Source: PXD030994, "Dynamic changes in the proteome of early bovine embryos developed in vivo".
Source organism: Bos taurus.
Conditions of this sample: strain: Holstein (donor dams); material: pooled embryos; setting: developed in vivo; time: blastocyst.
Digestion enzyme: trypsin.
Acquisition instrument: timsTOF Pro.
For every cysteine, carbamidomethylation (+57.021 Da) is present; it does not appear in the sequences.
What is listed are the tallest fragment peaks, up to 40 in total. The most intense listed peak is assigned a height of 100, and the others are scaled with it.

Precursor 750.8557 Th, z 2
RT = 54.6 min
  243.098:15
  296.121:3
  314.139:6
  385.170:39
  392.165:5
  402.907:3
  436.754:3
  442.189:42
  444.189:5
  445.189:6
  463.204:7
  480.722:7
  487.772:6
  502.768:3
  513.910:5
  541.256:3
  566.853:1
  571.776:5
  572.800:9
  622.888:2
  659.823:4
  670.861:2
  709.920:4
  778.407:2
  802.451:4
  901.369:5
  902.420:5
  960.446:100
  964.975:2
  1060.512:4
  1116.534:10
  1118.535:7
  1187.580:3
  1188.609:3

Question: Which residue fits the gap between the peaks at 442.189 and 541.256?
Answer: Here the gap is 99.067, a match for valine (V) with its residue mass of 99.068.

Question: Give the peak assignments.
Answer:
- 392.165: y(3) +GCR
- 463.204: y(4) +A
- 960.446: y(9)
- 480.722: y(9)^2
- 1116.534: y(11) +GV
- 1187.580: y(12) +A
- 243.098: b(2) +[Acetyl]-AE
- 314.139: b(3) +A
- 385.170: b(4) +A
- 442.189: b(5) +G
- 541.256: b(6) +V
- 296.121: b(3)-H2O

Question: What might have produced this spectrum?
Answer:
- [Acetyl]-AEAAGVPAESLAGCR 99%

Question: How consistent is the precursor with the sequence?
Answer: Theoretical m/z 750.8592; mass error -4.7 ppm.